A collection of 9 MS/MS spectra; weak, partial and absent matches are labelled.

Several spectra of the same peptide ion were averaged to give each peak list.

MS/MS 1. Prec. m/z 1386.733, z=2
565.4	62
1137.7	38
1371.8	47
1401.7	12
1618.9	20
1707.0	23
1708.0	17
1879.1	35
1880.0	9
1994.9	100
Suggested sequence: [iTRAQ8plex]-IFPEFQATYSELFDSLEK[iTRAQ8plex] - weak, 60%
Matched peaks: 565.4: b2 | 1137.7: b7 | 1371.8: y9 | 1401.7: b9 | 1618.9: y11-NH3 | 1707.0: y12 | 1708.0: y12+i

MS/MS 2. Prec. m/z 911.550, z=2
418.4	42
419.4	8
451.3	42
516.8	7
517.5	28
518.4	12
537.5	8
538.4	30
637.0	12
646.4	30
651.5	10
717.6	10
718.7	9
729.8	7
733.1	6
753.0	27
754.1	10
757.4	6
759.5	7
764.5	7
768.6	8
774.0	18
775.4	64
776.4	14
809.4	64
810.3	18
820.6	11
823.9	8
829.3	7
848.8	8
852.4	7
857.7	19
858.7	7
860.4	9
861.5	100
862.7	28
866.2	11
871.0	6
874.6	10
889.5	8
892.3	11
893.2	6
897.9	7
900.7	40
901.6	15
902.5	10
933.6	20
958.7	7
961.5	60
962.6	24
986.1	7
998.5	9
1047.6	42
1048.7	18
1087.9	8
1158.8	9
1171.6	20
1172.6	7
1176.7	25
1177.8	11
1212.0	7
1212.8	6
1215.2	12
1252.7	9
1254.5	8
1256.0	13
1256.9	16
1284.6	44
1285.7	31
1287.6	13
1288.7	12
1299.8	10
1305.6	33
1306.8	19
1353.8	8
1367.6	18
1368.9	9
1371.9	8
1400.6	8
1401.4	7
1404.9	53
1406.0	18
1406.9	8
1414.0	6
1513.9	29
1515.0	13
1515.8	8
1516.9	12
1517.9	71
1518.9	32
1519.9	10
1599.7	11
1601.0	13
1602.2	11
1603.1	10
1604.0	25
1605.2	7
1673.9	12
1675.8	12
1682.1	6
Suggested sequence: [iTRAQ8plex]-LVEEWPLISK[iTRAQ8plex] - very strong, 99%
Residues whose order the peaks leave open: none
Matched peaks: 418.4: b1 | 419.4: b1+i | 451.3: y1 | 517.5: b2 | 518.4: b2+i | 538.4: y2 | 646.4: b3 | 651.5: y3 | 757.4: b4-H2O | 764.5: y4 | 775.4: b4 | 776.4: b4+i | 861.5: y5 | 862.7: y5+i | 961.5: b5 | 962.6: b5+i | 1047.6: y6 | 1048.7: y6+i | 1171.6: b7 | 1172.6: b7+i | 1176.7: y7 | 1177.8: y7+i | 1284.6: b8 | 1285.7: b8+i | 1287.6: y8-H2O | 1288.7: y8-H2O+i | 1305.6: y8 | 1306.8: y8+i | 1353.8: b9-H2O | 1371.9: b9 | 1404.9: y9 | 1406.0: y9+i

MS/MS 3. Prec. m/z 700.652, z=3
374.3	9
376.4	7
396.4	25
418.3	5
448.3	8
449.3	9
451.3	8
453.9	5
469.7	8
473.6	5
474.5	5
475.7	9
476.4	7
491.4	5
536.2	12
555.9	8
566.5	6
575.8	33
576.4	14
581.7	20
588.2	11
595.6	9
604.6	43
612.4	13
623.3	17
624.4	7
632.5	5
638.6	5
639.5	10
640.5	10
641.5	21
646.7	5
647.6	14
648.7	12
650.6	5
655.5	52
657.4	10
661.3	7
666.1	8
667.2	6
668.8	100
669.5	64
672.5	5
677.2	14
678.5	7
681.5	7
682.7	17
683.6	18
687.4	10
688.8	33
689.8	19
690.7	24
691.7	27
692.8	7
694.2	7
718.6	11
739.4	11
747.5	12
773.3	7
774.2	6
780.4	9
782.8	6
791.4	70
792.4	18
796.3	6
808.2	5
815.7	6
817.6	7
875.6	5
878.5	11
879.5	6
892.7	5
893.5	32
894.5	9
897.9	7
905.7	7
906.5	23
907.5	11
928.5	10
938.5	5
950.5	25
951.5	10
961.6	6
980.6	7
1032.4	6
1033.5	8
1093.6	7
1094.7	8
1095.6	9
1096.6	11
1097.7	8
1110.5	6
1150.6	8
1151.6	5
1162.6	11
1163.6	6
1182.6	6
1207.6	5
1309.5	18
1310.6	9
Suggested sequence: [iTRAQ8plex]-GEC[Carbamidomethyl]EIGPDFPASSC[Carbamidomethyl]NR - very strong, 99%
Residues whose order the peaks leave open: G1-E2, C3-E4, P7-D8, N15-R16
Matched peaks: 396.4: y7^2 | 449.3: y3 | 469.7: y8^2 | 491.4: b2 | 536.2: y4 | 575.8: y10^2 | 604.6: y11^2 | 623.3: y5 | 624.4: y5+i | 655.5: b9^2 | 694.2: y6 | 739.4: b11^2 | 780.4: b4 | 791.4: y7 | 792.4: y7+i | 893.5: b5 | 894.5: b5+i | 906.5: b14^2 | 938.5: y8 | 950.5: b6 | 951.5: b6+i | 1150.6: y10 | 1151.6: y10+i | 1162.6: b8 | 1163.6: b8+i | 1207.6: y11

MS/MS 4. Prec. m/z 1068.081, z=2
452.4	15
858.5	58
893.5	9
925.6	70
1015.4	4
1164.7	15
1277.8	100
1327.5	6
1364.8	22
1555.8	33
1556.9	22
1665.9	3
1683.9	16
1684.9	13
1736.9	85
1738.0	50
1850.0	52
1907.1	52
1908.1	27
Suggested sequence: [iTRAQ8plex]-FQPESGLTLSSDGILGPL - very strong, 99%
Residues whose order the peaks leave open: P3-S5, G6-T8, S11-I14, P17-L18
Matched peaks: 452.4: b1 | 858.5: y9 | 893.5: b5 | 1164.7: b8 | 1277.8: b9 | 1364.8: b10 | 1555.8: y16 | 1556.9: y16+i | 1665.9: y17-H2O | 1683.9: y17 | 1684.9: y17+i | 1736.9: b14 | 1738.0: b14+i | 1850.0: b15 | 1907.1: b16 | 1908.1: b16+i

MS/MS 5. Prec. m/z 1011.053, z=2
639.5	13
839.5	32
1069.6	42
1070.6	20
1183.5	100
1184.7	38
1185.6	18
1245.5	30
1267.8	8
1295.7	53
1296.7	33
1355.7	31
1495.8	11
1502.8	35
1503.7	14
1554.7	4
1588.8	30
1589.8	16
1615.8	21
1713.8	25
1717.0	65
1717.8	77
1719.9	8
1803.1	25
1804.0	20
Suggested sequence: [iTRAQ8plex]-TIFGDNPFVSMGK[iTRAQ8plex] - very strong, 99%
Residues whose order the peaks leave open: G4-D5, P7-V9, M11-K13
Matched peaks: 639.5: y3 | 1069.6: y7 | 1070.6: y7+i | 1183.5: y8 | 1184.7: y8+i | 1267.8: a9 | 1295.7: b9 | 1296.7: b9+i | 1355.7: y10 | 1495.8: b11-H2O | 1502.8: y11 | 1503.7: y11+i | 1615.8: y12

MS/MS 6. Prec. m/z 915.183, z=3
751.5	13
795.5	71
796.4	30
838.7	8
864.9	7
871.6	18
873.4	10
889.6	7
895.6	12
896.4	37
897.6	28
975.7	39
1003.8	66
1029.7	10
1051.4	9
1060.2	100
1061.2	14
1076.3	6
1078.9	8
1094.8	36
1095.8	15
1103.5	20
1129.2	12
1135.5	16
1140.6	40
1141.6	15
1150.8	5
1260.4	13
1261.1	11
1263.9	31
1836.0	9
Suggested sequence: [iTRAQ8plex]-DDSEYLLLNQLGGILGLSSK[iTRAQ8plex] - strong, 90%
Residues whose order the peaks leave open: D1-E4, Y5-L7, L8-L11, G12-I14, S19-K20
Matched peaks: 751.5: b4 | 795.5: y5 | 796.4: y5+i | 896.4: b5-H2O | 1003.8: b16^2 | 1060.2: b17^2 | 1094.8: b18-H2O^2 | 1103.5: b18^2 | 1135.5: y9 | 1140.6: b7 | 1141.6: b7+i | 1836.0: b14

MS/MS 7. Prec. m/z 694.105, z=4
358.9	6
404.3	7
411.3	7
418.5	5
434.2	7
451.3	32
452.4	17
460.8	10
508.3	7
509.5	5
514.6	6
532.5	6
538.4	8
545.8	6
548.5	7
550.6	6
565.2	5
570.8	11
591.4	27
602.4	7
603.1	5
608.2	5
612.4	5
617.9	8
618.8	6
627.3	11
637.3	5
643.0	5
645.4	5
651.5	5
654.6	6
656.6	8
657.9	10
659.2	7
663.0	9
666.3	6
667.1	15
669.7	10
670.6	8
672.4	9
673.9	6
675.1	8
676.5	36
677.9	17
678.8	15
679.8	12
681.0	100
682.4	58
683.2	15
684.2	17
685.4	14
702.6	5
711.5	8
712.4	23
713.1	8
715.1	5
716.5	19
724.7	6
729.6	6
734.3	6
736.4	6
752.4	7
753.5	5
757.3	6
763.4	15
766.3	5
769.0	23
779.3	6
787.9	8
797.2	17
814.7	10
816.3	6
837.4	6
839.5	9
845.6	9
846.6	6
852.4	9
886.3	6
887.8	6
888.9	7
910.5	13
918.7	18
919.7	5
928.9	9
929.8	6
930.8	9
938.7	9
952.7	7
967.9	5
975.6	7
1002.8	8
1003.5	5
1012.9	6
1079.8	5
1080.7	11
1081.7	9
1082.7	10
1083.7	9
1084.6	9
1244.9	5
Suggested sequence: [iTRAQ8plex]-GNIYSVNEGNAQNWDGPTTK[iTRAQ8plex] - strong, 90%
Residues whose order the peaks leave open: G1-Y4, N7-E8, G9-N10, Q12-T19
Matched peaks: 451.3: y1 | 711.5: y10^2 | 712.4: b11^2 | 752.4: b4 | 797.2: y12^2 | 839.5: b5 | 918.7: y14^2 | 938.7: b6

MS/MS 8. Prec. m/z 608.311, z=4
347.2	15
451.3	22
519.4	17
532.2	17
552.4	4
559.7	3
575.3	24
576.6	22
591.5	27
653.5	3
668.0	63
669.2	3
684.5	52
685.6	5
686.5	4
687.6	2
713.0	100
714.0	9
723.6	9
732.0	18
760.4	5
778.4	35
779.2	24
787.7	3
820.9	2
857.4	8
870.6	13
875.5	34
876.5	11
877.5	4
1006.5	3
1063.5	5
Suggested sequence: [iTRAQ8plex]-AMK[iTRAQ8plex]DAIEGMN[Deamidated]GQDLDGR - strong, 95%
Residues whose order the peaks leave open: A1-A5, I6-E7, G11-Q12, D13-L14, D15-R17
Matched peaks: 347.2: y3 | 532.2: y10^2 | 575.3: y5 | 653.5: y12^2 | 684.5: b7^2 | 713.0: b8^2 | 760.4: y7 | 778.4: b9^2 | 857.4: y8-H2O | 875.5: y8 | 876.5: y8+i | 1006.5: y9 | 1063.5: y10

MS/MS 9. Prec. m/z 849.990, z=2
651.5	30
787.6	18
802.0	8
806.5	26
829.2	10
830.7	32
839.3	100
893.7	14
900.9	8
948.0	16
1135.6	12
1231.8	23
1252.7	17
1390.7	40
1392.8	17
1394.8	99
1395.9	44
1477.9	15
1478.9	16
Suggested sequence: [iTRAQ8plex]-AAEETIESLK[iTRAQ8plex] - strong, 90%
Residues whose order the peaks leave open: A1-A2, E3-T5, I6-E7, L9-K10
Matched peaks: 651.5: y3 | 806.5: b5 | 893.7: y5 | 1135.6: b8 | 1252.7: y8

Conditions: Organism(s): Arabidopsis thaliana. Fragmentation was done with CID. Fragment m/z values are accurate only to about 0.5.